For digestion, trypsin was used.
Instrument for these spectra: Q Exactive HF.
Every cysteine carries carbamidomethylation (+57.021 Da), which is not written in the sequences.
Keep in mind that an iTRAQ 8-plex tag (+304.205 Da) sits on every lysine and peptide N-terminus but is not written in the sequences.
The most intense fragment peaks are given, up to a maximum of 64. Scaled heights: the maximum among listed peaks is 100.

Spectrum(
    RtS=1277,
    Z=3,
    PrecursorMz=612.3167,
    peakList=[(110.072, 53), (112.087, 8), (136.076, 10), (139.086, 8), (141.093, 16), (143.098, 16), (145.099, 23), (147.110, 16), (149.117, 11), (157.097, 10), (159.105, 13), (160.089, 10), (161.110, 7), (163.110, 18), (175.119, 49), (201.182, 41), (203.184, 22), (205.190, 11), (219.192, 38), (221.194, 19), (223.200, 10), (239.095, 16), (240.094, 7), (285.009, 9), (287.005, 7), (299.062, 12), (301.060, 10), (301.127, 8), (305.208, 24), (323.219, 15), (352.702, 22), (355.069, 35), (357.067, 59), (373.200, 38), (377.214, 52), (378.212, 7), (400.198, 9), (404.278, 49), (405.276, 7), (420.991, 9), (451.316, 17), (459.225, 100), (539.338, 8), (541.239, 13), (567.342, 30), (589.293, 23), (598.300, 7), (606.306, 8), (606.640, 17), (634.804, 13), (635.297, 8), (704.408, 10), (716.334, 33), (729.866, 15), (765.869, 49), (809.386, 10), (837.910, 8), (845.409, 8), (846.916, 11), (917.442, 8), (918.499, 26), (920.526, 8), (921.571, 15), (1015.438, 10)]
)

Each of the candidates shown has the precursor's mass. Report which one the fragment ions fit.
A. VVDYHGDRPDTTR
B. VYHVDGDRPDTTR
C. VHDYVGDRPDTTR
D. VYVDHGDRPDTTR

Selected: B, VYHVDGDRPDTTR.

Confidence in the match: very high, 99%
Labelled peaks: 459.225 -> y8²⁺ | 110.072 -> imm(H) | 377.214 -> y3 | 404.278 -> b1 | 175.119 -> y1 | 373.200 -> y6²⁺ | 716.334 -> y12²⁺ | 567.342 -> b2 | 918.499 -> b5 | 589.293 -> y5 | 352.702 -> b3²⁺ | 606.640 -> precursor-NH3³⁺ | 729.866 -> b10²⁺ | 634.804 -> y11²⁺ | 704.408 -> b3 | 1015.438 -> y9-NH3 | 136.076 -> imm(Y) | 400.198 -> int. YHV | 112.087 -> imm(R-NH3) | 301.127 -> int. YH | 606.306 -> precursor-H2O³⁺ | 917.442 -> y8